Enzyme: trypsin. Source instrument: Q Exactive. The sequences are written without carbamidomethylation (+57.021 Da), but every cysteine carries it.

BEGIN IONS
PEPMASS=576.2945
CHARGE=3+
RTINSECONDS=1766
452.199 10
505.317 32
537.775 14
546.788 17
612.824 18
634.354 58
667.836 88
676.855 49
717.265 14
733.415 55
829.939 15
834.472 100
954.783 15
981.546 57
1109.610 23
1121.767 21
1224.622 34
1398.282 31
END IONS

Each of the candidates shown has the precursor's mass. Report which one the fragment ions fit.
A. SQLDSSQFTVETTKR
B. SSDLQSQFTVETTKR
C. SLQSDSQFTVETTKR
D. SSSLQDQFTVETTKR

Candidate D: SSSLQDQFTVETTKR. Matching b and y ions: 6 for A, 6 for B, 6 for C and 9 for D.

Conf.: high
Fragment assignments: 505.317 is y4; 634.354 is y5; 733.415 is y6; 834.472 is y7; 981.546 is y8; 1109.610 is y9; 1224.622 is y10; 612.824 is y10 2+; 676.855 is y11 2+; 546.788 is y9-NH3 2+; 667.836 is y11-H2O 2+